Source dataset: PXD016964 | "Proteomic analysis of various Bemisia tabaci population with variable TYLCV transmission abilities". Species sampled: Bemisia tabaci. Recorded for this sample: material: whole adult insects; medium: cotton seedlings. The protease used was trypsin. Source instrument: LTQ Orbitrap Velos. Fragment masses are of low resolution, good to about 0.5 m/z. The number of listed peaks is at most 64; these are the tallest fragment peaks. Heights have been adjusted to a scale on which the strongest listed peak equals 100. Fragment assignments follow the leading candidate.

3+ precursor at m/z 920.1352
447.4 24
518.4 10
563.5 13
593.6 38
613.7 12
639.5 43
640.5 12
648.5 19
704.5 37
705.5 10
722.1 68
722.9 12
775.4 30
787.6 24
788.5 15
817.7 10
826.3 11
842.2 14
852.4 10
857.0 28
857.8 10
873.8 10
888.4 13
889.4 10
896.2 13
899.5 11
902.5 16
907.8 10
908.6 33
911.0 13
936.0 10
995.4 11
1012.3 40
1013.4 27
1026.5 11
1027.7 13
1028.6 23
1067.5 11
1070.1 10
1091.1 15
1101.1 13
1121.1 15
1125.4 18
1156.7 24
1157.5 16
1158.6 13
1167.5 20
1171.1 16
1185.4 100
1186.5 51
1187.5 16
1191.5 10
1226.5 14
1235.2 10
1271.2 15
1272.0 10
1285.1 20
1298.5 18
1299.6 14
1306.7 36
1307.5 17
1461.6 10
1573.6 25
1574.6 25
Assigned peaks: y12 at 1185.4; b14-H2O^2 at 722.1; y12 13C at 1186.5; b10 at 1012.3; y12^2 at 593.6; y7 at 704.5; b26^2 at 1306.7; y8 at 775.4; b10 13C at 1013.4; b15 at 1573.6; b15 13C at 1574.6; b23^2 at 1156.7; b15^2 at 787.6; y12-H2O at 1167.5; y13 at 1298.5; b11 at 1125.4; b25^2 or y25-H2O^2 at 1271.2; b22^2 at 1121.1; b12 at 1226.5; y13 13C at 1299.6; b8 at 842.2; y9 at 888.4; b9-NH3 at 896.2; b10-NH3 at 995.4; y17^2 at 873.8; y5 at 518.4; b18^2 at 936.0; y16^2 at 817.7; y7 13C at 705.5; y9 13C at 889.4
Possible sequences:
- AQANNEDVAVLTSFLPEALADAATQAK | 99%
Modified residues: none | Chemical formula: C119H192N32O43 | Bonds covered: 12 of 26 | Stretches of unproven order: A1-V8, A9-V10, S13-F14, P16-A18, D21-A22, T24-A26